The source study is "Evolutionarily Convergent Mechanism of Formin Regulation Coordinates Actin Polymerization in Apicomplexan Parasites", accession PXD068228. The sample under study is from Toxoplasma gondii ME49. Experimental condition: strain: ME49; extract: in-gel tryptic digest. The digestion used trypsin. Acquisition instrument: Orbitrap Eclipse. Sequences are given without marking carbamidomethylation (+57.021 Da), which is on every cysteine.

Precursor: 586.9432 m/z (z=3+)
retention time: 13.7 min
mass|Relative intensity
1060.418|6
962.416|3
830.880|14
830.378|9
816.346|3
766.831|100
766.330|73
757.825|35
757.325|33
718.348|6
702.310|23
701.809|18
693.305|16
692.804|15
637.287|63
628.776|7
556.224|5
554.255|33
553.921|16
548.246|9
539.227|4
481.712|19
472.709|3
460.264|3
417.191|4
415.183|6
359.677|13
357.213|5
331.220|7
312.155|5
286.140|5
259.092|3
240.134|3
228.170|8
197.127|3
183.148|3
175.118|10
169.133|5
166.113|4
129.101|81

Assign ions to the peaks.
166.113 y2^2; 169.133 int. PV-CO; 175.118 y1; 197.127 int. PV; 228.170 b2; 259.092 int. EE; 312.155 int. PVD; 331.220 y2; 357.213 b3; 359.677 y5^2; 417.191 y6^2; 460.264 y3; 472.709 y7-H2O^2; 481.712 y7^2; 539.227 y8^2; 553.921 y13^3; 556.224 int. PVDED; 628.776 y10-NH3^2; 637.287 y10^2; 692.804 y11-H2O^2; 693.305 y11-H2O^2 13C; 701.809 y11^2; 702.310 y11^2 13C; 718.348 y5; 757.325 y12-H2O^2; 757.825 y12-NH3^2; 766.330 y12^2; 766.831 y12^2 13C; 816.346 y6-NH3; 830.378 y13^2; 830.880 y13^2 13C; 962.416 y7; 1060.418 y8-NH3

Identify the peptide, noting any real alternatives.
VKEEPVDEDEEERR (high, 99%)